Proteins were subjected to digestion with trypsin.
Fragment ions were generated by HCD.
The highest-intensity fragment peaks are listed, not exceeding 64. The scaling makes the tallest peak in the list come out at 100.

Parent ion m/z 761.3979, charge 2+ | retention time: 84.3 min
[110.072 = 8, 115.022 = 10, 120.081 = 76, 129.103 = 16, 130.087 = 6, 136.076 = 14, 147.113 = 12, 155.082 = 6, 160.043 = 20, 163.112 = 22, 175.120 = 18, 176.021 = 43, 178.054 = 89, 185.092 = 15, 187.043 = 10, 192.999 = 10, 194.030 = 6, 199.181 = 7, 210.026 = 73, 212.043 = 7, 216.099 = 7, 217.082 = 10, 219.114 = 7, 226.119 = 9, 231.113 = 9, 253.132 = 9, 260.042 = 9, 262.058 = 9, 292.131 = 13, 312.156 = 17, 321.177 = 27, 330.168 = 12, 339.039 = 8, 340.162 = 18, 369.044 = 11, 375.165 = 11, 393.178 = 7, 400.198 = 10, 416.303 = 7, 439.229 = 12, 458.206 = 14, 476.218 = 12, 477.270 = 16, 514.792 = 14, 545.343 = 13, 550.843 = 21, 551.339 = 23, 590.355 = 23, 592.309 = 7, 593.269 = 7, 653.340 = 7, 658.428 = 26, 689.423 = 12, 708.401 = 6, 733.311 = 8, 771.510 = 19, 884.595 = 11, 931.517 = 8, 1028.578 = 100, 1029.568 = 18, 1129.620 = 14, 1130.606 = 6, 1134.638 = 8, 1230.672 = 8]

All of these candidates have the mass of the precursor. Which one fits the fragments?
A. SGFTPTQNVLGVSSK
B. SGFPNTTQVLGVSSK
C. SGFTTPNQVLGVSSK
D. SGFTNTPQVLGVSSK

Choice C (SGFTTPNQVLGVSSK). A count of matched b and y ions gives 10 for A, 7 for B, 12 for C and 9 for D.

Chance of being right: 99%
Ions assigned:
120.081: imm F
129.103: y1-H2O+
130.087: y1-NH3+
147.113: y1+
292.131: b3+
321.177: y3+
340.162: int(PNQ)
375.165: b4-H2O+
393.178: b4+
439.229: int(PNQV)
476.218: b5-H2O+
477.270: y5+
514.792: y10++
590.355: y6+
689.423: y7+
931.517: y9+
1028.578: y10+
1129.620: y11+
1230.672: y12+